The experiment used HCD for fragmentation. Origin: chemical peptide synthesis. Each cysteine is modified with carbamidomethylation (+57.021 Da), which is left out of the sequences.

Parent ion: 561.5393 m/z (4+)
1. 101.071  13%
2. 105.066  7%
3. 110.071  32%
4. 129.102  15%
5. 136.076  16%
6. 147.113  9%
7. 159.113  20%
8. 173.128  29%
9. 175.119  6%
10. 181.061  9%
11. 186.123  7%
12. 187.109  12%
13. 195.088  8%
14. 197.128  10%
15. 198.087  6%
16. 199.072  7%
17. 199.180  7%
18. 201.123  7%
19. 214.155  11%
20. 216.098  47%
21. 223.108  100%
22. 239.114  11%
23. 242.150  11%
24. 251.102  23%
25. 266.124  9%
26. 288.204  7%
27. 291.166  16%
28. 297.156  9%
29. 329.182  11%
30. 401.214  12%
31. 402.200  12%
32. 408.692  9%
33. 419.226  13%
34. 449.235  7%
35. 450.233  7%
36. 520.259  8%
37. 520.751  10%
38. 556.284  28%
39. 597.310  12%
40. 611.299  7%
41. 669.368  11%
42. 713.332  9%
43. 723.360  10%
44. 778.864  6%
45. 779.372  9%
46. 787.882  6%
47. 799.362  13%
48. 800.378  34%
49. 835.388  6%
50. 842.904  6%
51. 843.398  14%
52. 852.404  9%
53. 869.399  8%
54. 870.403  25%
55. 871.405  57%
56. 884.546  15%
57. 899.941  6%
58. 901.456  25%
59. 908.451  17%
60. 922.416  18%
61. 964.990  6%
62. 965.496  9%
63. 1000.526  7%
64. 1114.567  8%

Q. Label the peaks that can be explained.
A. 147.113 y1, 291.166 y3, 419.226 y4, 556.284 y5, 669.368 y6, 901.456 y8, 1000.526 y9, 1114.567 y10, 723.360 y13++, 908.451 y16++, 964.990 y17++, 187.109 b2, 129.102 y1-H2O, 186.123 y2-H2O, 401.214 y4-H2O, 402.200 y4-NH3, 842.904 y15-H2O++, 843.398 y15-NH3++, 899.941 y16-NH3++, 297.156 b3-H2O, 779.372 b14-NH3++, 159.113 a2, 329.182 internal SQI, 101.071 immonium Q, 110.071 immonium H, 965.496 y17++ isotope

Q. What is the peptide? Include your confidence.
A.
  VSQILQEHGHNVTMLHQSGK - 0.99

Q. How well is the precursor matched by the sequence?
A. With a calculated m/z of 561.5392, the error comes to +0.2 ppm.

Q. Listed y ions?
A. y1, y3, y4, y5, y6, y8, y9, y10, y13, y16 and y17.

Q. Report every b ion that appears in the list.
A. b2.